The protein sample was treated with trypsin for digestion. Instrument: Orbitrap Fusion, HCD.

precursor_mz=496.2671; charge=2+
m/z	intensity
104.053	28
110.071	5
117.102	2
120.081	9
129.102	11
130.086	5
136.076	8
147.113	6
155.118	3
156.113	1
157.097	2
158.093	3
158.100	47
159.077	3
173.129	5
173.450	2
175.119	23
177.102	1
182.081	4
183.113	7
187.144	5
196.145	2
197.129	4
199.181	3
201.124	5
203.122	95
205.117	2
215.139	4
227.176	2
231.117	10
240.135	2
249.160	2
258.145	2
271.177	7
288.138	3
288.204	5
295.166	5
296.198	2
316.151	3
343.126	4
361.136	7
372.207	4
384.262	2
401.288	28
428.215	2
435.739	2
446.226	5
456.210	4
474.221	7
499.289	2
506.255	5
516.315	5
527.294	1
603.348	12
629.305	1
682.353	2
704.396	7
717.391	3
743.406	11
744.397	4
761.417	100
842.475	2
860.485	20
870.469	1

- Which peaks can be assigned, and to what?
  * 175.119 = y1 +R
* 288.204 = y2 +I
* 401.288 = y3 +I
* 516.315 = y4 +D
* 603.348 = y5 +S
* 704.396 = y6 +T
* 761.417 = y7 +G
* 860.485 = y8 +V
* 231.117 = b2 +MV
* 288.138 = b3 +G
* 158.093 = y1-17
* 271.177 = y2-17
* 384.262 = y3-17
* 499.289 = y4-17
* 743.406 = y7-18
* 744.397 = y7-17
* 372.207 = y7-18^2+
* 842.475 = y8-18
* 203.122 = a2
* 129.102 = internal VG-28
* 157.097 = internal VG
* 159.077 = internal GT
* 199.181 = internal II-28
* 227.176 = internal II
* 240.135 = internal VGT-18
* 258.145 = internal VGT
* 316.151 = internal SDI
* 361.136 = internal GTSD
* 104.053 = Imm-M

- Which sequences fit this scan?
  MVGTSDIIR
ID confidence: confident
Other contenders: none

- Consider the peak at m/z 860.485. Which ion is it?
  m/z 860.485, ion y8, the last 8 residues (VGTSDIIR), charge 1+.

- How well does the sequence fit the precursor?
  m/z (calc) = 496.2657; error = +2.9 ppm.

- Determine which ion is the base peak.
  That's y7 at m/z 761.417, in other words the last 7 residues (GTSDIIR), charge 1+.